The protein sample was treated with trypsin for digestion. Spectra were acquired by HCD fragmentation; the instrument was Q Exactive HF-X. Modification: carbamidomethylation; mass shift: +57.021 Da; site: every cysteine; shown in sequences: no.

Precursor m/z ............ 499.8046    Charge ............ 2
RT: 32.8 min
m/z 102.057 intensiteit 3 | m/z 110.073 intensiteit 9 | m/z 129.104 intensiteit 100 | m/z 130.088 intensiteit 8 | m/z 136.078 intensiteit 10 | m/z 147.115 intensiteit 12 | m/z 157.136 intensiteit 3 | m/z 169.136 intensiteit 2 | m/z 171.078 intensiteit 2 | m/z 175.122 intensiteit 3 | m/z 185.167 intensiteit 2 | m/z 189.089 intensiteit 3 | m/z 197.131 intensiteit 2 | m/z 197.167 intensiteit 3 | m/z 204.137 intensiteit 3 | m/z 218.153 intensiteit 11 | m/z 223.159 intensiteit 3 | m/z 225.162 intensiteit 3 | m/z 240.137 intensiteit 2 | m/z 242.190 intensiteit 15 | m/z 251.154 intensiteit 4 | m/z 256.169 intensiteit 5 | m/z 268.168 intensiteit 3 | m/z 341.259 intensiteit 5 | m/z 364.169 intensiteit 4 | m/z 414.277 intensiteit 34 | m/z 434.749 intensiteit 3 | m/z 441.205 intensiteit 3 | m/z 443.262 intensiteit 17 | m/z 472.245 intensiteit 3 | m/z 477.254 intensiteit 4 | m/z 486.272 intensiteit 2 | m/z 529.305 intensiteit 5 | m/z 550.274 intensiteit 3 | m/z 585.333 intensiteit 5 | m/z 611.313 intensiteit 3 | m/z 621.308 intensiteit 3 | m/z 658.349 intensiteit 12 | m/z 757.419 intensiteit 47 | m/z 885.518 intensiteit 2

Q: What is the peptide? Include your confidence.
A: LKVEDPVAK
Est. probability: 99%
Next best: none

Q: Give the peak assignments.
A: 102.057 (immonium E); 129.104 (y1-H2O); 130.088 (y1-NH3); 147.115 (y1); 169.136 (int PV-CO); 197.131 (int PV); 218.153 (y2); 225.162 (b2-NH3); 242.190 (b2); 268.168 (int PVA); 341.259 (b3); 414.277 (y4); 434.749 (y8-NH3²⁺); 441.205 (int VEDP); 443.262 (y8²⁺); 472.245 (int KVED); 529.305 (y5); 585.333 (b5); 658.349 (y6); 757.419 (y7); 885.518 (y8)

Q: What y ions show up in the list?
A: y1, y2, y4, y5, y6, y7 and y8.

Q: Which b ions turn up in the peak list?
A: b2, b3 and b5.

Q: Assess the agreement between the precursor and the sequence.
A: The error is +13.9 ppm, given a calculated m/z of 499.7977.